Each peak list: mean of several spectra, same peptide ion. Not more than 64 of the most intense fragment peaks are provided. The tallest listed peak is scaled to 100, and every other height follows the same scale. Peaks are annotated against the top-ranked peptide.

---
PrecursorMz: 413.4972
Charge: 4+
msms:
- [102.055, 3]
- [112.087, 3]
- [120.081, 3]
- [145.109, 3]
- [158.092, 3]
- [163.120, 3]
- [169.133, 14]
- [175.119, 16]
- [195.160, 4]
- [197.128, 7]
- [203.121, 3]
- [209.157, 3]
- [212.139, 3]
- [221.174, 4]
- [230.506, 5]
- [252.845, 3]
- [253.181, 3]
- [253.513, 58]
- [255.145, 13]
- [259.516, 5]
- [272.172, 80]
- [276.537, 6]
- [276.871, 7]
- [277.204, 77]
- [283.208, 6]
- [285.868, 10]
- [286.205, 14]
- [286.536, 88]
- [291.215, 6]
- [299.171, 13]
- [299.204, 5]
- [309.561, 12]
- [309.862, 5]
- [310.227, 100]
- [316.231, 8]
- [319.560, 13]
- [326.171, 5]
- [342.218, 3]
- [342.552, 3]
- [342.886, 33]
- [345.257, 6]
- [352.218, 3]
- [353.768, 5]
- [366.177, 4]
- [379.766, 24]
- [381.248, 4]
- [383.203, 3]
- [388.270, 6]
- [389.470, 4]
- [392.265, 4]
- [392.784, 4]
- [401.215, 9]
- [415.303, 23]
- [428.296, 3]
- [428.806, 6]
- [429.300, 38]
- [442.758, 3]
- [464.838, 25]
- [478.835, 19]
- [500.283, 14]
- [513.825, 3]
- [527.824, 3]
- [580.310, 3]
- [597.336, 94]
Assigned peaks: y1 (175.119), y2 (272.172), y3 (401.215), y4 (500.283), y5 (597.336), y5 2+ (299.171), b1 2+ (209.157), b2 2+ (345.257), b2 3+ (230.506), b5 2+ (527.824), b5 3+ (352.218), y1-NH3 (158.092), y2-NH3 (255.145), y3-H2O (383.203), y5-NH3 (580.310), b3-H3PO4 2+ (379.766), b4-H3PO4 2+ (429.300), b5-H3PO4 2+ (478.835), internal PVE (326.171), immonium E (102.055), immonium R-NH3 (112.087), intact tag (145.109)
Leading candidate: (+144.10)-K(+144.10)K(+144.10)S(+79.97)VVPVEPR 99%
Elemental formula: C63[13C]9H128N18[15N]3O20P
Share of listed intensity explained: 38%
Source protein: Zinc finger MYM-type protein 4 (Zmym4, A2A791)
Protein positions: 1180-1189
Organism: Mus musculus

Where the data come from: Species sampled: Mus musculus. Frag. method: HCD.